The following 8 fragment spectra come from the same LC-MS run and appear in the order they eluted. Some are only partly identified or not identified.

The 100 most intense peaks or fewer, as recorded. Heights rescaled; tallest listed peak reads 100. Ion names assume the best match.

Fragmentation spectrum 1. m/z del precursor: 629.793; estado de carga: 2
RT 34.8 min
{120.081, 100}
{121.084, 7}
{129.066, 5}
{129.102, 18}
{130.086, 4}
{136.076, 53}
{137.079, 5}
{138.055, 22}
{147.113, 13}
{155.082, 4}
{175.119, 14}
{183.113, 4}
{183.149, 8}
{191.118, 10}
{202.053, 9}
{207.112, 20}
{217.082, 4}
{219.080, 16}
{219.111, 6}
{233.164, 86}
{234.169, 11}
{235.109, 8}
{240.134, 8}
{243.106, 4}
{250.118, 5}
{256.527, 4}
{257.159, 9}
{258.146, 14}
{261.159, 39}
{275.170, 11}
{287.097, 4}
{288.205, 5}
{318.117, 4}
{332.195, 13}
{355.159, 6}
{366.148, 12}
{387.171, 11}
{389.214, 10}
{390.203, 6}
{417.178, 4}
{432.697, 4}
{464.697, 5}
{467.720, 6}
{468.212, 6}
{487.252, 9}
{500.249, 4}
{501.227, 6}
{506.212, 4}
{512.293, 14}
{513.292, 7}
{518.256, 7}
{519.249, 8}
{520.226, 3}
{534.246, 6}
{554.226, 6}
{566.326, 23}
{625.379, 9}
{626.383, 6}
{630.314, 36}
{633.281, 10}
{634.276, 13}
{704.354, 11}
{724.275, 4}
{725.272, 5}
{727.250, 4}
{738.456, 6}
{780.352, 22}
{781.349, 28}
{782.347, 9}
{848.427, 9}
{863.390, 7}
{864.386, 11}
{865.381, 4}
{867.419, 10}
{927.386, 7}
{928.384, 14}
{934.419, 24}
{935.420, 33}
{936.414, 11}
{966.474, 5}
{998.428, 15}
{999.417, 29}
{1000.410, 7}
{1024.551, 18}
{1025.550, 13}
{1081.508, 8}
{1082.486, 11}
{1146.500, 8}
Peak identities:
120.081,imm. F
233.164,a2
261.159,b2
934.419,y8-CH4SO
780.352,y6
129.102,y1-H2O
998.428,y8
258.146,y2-NH3
332.195,b3
147.113,y1
366.148,FAM[Oxidation] internal
275.170,y2
234.169,a2 13C
389.214,y3
633.281,y5
257.159,y2-H2O
927.386,y7
121.084,imm. F 13C
863.390,y7-CH4SO
518.256,y4
501.227,y4-NH3
500.249,y4-H2O
130.086,y1-NH3
Potential peptides: {"IFAM[Oxidation]FDENQK": "very strong, 99%"}
Mods: oxidation on M4
Bonds covered: 8 of 9
Protein match: Glucan endo-1,3-beta-glucosidase, acidic-like (OLEA9_A066957, A0A8S0T8E1)
Observed mass: 1257.571 Da
Peptide ends: one end was not made by the enzyme

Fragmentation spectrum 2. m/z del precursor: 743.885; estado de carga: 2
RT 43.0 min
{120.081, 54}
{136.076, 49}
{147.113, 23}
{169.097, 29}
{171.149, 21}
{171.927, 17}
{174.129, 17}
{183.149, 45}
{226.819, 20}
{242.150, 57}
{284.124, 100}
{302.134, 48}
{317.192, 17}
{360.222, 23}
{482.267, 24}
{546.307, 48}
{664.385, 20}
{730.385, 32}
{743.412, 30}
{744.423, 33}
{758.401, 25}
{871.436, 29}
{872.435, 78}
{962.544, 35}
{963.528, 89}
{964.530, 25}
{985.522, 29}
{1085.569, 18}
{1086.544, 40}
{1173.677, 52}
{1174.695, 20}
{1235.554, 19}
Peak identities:
284.124,b3-H2O
872.435,y8
546.307,y4
302.134,b3
1086.544,y10
985.522,y9
360.222,y3
147.113,y1
Potential peptides: {"DSVVTLGGPN[Deamidated]WNVK": "strong, 95%"}
Mods: deamidation on N10
Bonds covered: 7 of 13
Protein match: Peroxidase (OLEA9_A064890, A0A8S0PTA3)
Observed mass: 1485.755 Da

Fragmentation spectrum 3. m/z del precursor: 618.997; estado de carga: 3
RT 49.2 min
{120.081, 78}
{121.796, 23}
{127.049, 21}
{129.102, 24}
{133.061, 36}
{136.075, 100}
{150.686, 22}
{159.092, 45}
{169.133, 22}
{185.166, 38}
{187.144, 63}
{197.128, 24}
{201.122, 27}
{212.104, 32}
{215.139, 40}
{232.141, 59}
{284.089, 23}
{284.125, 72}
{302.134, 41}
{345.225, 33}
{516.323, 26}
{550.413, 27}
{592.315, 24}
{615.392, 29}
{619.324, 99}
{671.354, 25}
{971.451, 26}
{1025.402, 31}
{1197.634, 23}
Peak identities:
284.125,b3-H2O
232.141,y2
159.092,imm. W
302.134,b3
345.225,y3
212.104,GGP internal
615.392,y5
516.323,y4
592.315,y10++
Potential peptides: {"DSVVTLGGPNWNVK[Carbamyl]LGR": "weak, 40%"}
Observed mass: 1853.969 Da

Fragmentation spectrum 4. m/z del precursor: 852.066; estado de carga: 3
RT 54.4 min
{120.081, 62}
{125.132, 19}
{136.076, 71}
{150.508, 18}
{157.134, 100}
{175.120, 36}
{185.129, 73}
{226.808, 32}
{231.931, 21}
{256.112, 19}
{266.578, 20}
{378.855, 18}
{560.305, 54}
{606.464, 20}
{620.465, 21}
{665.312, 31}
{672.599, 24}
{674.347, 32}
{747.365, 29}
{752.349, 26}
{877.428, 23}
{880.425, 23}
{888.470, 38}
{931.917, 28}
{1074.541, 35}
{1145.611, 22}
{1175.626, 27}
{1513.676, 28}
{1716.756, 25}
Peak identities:
157.134,a2
185.129,b2
136.076,imm. Y
120.081,imm. F
665.312,y5
931.917,y15++
1513.676,y12
752.349,y6
Potential peptides: {"AIETYIFAMFDENQKSPEYEK selected as M+1": "strong, 85%", "AIETYIFAMFDEDQKSPEYEK": "very weak, 5%"}
More than one peptide fits the precursor and some of the fragments.
Mods: none
Bonds covered: 5 of 20
Protein match: Glucan endo-1,3-beta-glucosidase, acidic-like (OLEA9_A066957, A0A8S0T8E1)
Observed mass: 2553.176 Da (M+1 peak)

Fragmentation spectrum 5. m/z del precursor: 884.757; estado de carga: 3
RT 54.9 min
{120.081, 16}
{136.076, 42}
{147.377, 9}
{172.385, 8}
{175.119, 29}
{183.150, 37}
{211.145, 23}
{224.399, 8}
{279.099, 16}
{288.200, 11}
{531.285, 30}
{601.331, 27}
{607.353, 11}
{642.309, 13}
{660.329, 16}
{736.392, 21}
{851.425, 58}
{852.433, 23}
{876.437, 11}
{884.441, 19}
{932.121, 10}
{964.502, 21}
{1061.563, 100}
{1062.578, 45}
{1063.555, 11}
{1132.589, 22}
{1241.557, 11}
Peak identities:
1061.563,y9
851.425,y7
136.076,imm. Y
183.150,PI-CO internal
531.285,y9++
175.119,y1
852.433,y7 13C
211.145,PI internal
1132.589,y10
736.392,y6
964.502,y8
120.081,imm. F
660.329,b7
642.309,b7-H2O
607.353,y5
1241.557,b12
Potential peptides: {"TSGGPFITTTYDYDAPIDEYGLVR selected as M+1": "strong, 90%"}
Mods: none
Bonds covered: 9 of 23
Protein match: Beta-galactosidase (OLEA9_A061726, A0A8S0S0I1)
Observed mass: 2651.249 Da (M+1 peak)

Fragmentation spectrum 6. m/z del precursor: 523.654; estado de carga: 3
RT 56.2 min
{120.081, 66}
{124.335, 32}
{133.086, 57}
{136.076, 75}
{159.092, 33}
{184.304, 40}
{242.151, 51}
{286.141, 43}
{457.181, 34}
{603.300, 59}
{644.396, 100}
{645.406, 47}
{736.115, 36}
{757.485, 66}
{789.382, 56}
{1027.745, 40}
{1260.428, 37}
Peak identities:
644.396,y6
757.485,y7
242.151,b2
286.141,LGD internal
Potential peptides: {"LQGQGITILGDLVLK selected as M+1": "very weak, 30%", "IQGQGITILGDLVLK selected as M+1": "very weak, 30%"}
Mass alone cannot separate the I and L versions.
Observed mass: 1567.940 Da (M+1 peak)

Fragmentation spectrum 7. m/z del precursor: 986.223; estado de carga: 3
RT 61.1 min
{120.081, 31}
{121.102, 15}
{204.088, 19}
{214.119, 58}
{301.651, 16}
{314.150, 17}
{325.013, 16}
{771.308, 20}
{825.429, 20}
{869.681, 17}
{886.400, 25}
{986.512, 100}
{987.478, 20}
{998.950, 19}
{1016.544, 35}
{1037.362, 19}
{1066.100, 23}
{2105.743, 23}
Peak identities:
214.119,b2
1016.544,y9
120.081,imm. F
1066.100,y21++
Potential peptides: {"VNVAEVNVPVVGGHAGITILPLFSQATPR selected as M+1": "weak, 55%"}
Observed mass: 2955.647 Da (M+1 peak)

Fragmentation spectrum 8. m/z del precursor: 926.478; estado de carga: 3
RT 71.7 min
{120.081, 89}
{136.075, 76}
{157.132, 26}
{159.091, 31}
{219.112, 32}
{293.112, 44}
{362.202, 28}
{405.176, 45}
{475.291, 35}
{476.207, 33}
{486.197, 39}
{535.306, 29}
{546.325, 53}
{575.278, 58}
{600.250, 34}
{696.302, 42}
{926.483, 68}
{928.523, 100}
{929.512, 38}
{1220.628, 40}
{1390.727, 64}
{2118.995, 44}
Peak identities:
928.523,y9
120.081,imm. F
136.075,imm. Y
1390.727,y13
575.278,b6
546.325,y6
405.176,b4
293.112,YE internal
1220.628,y11
486.197,PSWD internal
475.291,y5
476.207,b5
219.112,b2
159.091,imm. W
362.202,y4
Potential peptides: {"AFADAVPSWDNLVVAYEPVWAIGTGK selected as M+1": "weak, 45%", "AFADAVPSWDNIVVAYEPVWAIGTGK selected as M+1": "weak, 45%"}
Mass alone cannot separate the I and L versions.
Observed mass: 2776.412 Da (M+1 peak)

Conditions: Sample species: Olea europaea subsp. europaea. The study develops a workflow to analyse proteins and metabolites secreted by olive embryogenic cultures into their liquid conditioned medium, to explore factors affecting somatic embryogenesis competence. Secreted proteins were concentrated by lyophilization, precipitated, and identified by LC-MS/MS, while metabolites were profiled by NMR against fresh control medium. Sample conditions: strain: cultivar Galega vulgar, embryogenic line; material: conditioned culture medium (secretome). Proteins were digested with trypsin. Mass spectrometer used: Orbitrap Exploris 240.